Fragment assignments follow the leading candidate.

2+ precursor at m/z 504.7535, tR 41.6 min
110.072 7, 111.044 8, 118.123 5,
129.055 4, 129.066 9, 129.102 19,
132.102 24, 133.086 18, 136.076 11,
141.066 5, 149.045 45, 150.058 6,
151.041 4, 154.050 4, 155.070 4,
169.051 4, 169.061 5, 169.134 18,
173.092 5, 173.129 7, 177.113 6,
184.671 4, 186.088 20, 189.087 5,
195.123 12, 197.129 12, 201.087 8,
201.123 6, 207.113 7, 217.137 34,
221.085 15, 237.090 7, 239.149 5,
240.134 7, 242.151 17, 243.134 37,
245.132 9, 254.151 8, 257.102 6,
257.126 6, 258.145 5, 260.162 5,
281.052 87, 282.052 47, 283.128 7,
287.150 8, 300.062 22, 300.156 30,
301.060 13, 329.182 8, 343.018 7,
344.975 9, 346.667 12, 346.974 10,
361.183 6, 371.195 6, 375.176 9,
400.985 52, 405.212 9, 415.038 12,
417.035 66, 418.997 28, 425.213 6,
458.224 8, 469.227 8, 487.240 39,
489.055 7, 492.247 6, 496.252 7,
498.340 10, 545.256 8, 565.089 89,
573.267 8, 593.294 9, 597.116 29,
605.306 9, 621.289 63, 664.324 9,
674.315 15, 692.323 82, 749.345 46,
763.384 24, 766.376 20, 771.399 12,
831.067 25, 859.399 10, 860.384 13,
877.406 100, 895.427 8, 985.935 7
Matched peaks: {"y1 +L": 132.102, "y2 +Q": 260.162, "b2 +KE": 258.145, "b3 +A": 329.182, "b4 +E": 458.224, "b5 +Y": 621.289, "b6 +A": 692.323, "b6^2": 346.667, "b7 +G": 749.345, "b7^2": 375.176, "b8 +Q": 877.406, "y2-H2O": 242.151, "y2-NH3": 243.134, "y3-NH3": 300.156, "y4-NH3": 371.195, "b2-H2O": 240.134, "b6-H2O": 674.315, "b8-H2O": 859.399, "b8-NH3": 860.384, "a5": 593.294, "int(AGQ)": 257.126, "imm(Y)": 136.076}
Best hit: KEAEYAGQL [99%]
Calculated monoisotopic mass: 1007.4924 Da | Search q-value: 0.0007 | Protein's organism: Homo sapiens | Order not fixed by the main ion series: K1-E2

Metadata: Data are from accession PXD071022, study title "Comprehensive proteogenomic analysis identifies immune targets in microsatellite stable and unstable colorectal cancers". In terms of species, the sample is from Homo sapiens. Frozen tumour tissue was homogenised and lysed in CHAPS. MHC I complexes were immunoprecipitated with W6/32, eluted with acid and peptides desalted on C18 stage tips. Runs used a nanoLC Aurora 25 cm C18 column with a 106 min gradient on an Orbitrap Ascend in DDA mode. Recorded for this sample: material: primary tumor tissue (colon); clinical group: colorectal adenocarcinoma; extract: HLA class I peptides (W6/32 immunoprecipitation). Digestion enzyme: none used. Mass spectrometer used: Orbitrap Ascend.